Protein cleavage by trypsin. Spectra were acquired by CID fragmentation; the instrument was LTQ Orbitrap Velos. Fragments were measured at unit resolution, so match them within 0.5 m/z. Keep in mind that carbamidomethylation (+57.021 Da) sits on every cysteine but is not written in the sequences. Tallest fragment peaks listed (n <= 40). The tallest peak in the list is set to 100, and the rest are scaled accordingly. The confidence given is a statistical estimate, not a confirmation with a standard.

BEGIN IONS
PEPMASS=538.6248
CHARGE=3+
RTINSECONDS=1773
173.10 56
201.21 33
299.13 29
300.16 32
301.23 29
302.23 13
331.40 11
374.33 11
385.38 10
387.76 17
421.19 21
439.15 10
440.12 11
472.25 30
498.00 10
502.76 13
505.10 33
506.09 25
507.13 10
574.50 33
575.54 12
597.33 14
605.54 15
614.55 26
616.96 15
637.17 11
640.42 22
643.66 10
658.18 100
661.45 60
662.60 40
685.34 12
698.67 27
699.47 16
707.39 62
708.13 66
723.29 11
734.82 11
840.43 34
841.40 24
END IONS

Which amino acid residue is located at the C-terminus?
Lysine [K].

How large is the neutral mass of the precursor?
Neutral mass = 3 × (m/z − 1.00728) = 1612.853 Da.

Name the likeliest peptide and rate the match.
1. SLVSHSNDLSSLRAK - 99%

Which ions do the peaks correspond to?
[(173.10, "a2"), (201.21, "b2"), (300.16, "b3"), (331.40, "y6^2"), (374.33, "y3"), (387.76, "y7^2"), (421.19, "b8^2"), (439.15, "y12^3"), (472.25, "y13^3"), (502.76, "y9^2"), (574.50, "y5"), (575.54, "y5+i"), (605.54, "y11-18^2"), (614.55, "y11^2"), (658.18, "y12^2"), (661.45, "y6"), (707.39, "y13^2"), (734.82, "b14^2"), (840.43, "b8"), (841.40, "b8+i")]

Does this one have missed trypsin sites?
1 altogether: after R13.